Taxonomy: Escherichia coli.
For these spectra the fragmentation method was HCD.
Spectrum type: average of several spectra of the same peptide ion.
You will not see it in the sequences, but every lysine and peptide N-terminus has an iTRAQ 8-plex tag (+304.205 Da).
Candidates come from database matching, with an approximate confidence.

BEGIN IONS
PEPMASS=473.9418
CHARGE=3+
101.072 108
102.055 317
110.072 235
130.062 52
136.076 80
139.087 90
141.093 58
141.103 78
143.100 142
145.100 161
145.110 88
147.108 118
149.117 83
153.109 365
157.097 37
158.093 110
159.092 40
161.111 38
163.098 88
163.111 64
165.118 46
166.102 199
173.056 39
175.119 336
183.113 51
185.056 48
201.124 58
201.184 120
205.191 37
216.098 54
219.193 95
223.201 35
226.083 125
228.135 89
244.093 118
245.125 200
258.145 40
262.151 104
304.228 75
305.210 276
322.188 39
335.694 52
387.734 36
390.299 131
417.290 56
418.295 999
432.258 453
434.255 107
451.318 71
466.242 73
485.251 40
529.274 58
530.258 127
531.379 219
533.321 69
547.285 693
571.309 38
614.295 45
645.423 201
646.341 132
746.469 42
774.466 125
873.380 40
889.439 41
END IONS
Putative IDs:
1. IINEVN(deam)GISR, 0.99
Elemental formula: C54[13C]7H106N17[15N]O20 | Theoretical neutral mass: 1418.8036 Da | Protein: GMP synthase [glutamine-hydrolyzing] (guaA, P04079) | Taxon: Escherichia coli | Order taken from the database: G7-I8
What each peak is: {"175.119": "y1", "262.151": "y2", "432.258": "y4", "547.285": "y5", "646.341": "y6", "889.439": "y8", "418.295": "b1", "531.379": "b2", "645.423": "b3", "774.466": "b4", "158.093": "y1-NH3", "245.125": "y2-NH3", "529.274": "y5-H2O", "530.258": "y5-NH3", "390.299": "a1", "746.469": "a4", "173.056": "int N(deam)G", "183.113": "int IS-H2O", "201.124": "int IS", "216.098": "int NE-CO", "226.083": "int NE-H2O", "228.135": "int IN", "244.093": "int NE", "258.145": "int GIS", "102.055": "immonium E", "305.210": "intact tag"}